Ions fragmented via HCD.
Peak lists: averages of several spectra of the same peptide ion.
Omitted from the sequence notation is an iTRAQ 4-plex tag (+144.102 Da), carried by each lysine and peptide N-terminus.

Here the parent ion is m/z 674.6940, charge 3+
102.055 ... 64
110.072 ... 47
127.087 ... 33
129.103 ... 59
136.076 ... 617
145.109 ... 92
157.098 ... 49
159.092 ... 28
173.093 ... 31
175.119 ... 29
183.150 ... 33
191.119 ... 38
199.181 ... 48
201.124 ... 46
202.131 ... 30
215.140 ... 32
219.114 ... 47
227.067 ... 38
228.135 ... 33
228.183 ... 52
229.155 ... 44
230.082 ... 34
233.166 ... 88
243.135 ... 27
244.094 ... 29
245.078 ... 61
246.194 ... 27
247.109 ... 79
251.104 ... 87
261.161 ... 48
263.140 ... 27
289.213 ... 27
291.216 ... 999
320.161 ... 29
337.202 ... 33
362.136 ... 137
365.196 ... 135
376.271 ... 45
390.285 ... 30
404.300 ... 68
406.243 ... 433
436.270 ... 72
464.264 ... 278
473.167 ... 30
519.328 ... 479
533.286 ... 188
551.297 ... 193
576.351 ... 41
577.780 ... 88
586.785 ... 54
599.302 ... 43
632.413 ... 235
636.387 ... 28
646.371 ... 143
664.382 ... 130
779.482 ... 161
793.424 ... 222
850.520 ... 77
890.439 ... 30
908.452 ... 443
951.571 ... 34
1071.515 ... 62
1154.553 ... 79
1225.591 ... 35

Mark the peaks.
291.216: y1, 136.076: imm. Y, 519.328: y3, 908.452: b7, 406.243: y2, 464.264: b3, 632.413: y4, 793.424: b6, 551.297: b4, 533.286: b4-H2O, 779.482: y5, 646.371: b5-H2O, 365.196: b2, 664.382: b5, 145.109: cleaved tag, 233.166: internal-FL-CO, 1154.553: b9-H2O, 850.520: y6, 436.270: a3, 102.055: imm. E, 1071.515: b8, 245.078: internal-ED, 261.161: internal-FL, 219.114: internal-AF, 201.124: internal-SL, 227.067: internal-ED-H2O, 191.119: internal-AF-CO, 1225.591: b10-H2O, 951.571: y7, 337.202: a2, 215.140: internal-LE-CO, 173.093: internal-TA, 202.131: b1, 890.439: b7-H2O, 320.161: internal-TAF, 636.387: a5, 243.135: internal-LE, 263.140: internal-YV

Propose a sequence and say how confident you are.
1. GYVSLEDYTAFLIDK (0.99)

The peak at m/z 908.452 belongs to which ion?
That peak, m/z 908.452, is b7: the first 7 residues (GYVSLED), charge 1+.

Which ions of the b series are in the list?
b1, b2, b3, b4, b5, b6, b7 and b8.